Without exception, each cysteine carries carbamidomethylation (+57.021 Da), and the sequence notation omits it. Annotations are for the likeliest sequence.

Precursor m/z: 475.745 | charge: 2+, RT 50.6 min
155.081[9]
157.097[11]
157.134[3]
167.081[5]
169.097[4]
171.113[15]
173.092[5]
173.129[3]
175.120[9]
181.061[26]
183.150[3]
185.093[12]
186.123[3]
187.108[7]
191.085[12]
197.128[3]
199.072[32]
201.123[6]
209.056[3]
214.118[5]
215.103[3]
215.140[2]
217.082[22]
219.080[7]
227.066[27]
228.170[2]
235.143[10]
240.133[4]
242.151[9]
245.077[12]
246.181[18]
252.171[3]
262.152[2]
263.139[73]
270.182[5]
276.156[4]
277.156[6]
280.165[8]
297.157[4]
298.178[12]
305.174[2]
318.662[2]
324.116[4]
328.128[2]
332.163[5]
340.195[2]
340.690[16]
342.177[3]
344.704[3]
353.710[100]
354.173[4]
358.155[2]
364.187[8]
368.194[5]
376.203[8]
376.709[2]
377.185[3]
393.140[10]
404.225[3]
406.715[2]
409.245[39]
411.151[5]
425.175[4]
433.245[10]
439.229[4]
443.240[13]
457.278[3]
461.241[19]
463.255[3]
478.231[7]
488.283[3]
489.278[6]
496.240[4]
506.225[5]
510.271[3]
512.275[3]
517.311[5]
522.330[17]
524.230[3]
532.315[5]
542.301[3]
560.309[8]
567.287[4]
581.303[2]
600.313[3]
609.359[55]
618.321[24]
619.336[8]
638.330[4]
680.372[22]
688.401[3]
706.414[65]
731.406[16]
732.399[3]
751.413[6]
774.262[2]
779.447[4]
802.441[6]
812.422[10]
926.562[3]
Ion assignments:
m/z 217.08: a2
m/z 227.07: b2-H2O
m/z 228.17: y2-H2O
m/z 245.08: b2
m/z 246.18: y2
m/z 280.17: PSI-H2O internal
m/z 298.18: PSI internal
m/z 324.12: b3-H2O
m/z 344.70: y6-H2O++
m/z 353.71: y6++
m/z 364.19: SIY internal
m/z 409.25: y3
m/z 411.15: b4-H2O
m/z 461.24: PSIY internal
m/z 463.26: SIYV internal
m/z 522.33: y4
m/z 524.23: b5-H2O
m/z 560.31: PSIYV internal
m/z 609.36: y5
m/z 688.40: y6-H2O
m/z 706.41: y6
Peptide: EDPSIYVK [0.99]
PTMs: none; Molecular formula: C43H67N9O15; Calculated monoisotopic mass: 949.4757 Da; Intensity explained: 43%; Species: Aquifex aeolicus
Likely interfering peptide: VAVYITQR [z=2] - b2 171.11, y1 175.12, b3 270.18, y3 404.23, b4 433.25, y4 517.31, y5 680.37

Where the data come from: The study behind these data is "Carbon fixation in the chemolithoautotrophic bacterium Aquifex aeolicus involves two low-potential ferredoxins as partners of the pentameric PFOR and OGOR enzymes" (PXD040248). The sample derives from Aquifex aeolicus. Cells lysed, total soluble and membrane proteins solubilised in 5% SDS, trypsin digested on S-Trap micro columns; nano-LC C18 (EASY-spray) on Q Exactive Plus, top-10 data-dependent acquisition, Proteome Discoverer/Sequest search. The sample: strain: VF5; material: cells; medium: SME mineral medium with thiosulfate under H2/CO2; time: late exponential phase; extract: total protein extract (5% SDS), S-Trap digestion. The protease here was trypsin. Ions fragmented via HCD.